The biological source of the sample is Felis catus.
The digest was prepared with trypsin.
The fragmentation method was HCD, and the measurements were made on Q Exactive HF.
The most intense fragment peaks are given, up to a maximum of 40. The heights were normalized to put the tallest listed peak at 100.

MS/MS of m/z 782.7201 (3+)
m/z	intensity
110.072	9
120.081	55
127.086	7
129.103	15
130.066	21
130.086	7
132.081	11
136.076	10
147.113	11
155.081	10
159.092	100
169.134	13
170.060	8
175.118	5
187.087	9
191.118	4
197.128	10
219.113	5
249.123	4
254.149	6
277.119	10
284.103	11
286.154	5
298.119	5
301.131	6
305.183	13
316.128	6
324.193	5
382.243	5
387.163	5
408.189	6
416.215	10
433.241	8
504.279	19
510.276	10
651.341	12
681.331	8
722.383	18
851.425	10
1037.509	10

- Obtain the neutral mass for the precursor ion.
  The neutral mass is 2345.138 Da, from (m/z − 1.00728) × 3.

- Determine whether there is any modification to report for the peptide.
  Yes. Modification entry: cyclisation to pyroglutamate on the N-terminus.

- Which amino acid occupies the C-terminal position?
  K, lysine.

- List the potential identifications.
  [Gln->pyro-Glu]-QIVWNGPVGVFEWEAFAQGTK (confidence 99%)

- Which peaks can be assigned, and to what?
  159.092: imm W | 120.081: imm F | 504.279: y5 | 722.383: y7 | 129.103: y1-H2O | 305.183: y3 | 651.341: y6 | 147.113: y1 | 155.081: internal GP | 197.128: a2 | 277.119: internal FE | 416.215: y4-NH3 | 851.425: y8 | 1037.509: y9 | 510.276: b4 | 681.331: b6 | 433.241: y4 | 130.086: y1-NH3 | 127.086: internal GP-CO | 254.149: internal GPV | 316.128: internal EW | 301.131: internal WN | 324.193: b3 | 219.113: internal AF | 286.154: internal VW | 298.119: internal EW-H2O | 249.123: internal FE-CO | 191.118: internal AF-CO

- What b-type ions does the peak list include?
  b3, b4 and b6.

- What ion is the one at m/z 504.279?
  The peak at m/z 504.279 is y5: the last 5 residues (AQGTK), charge 1+.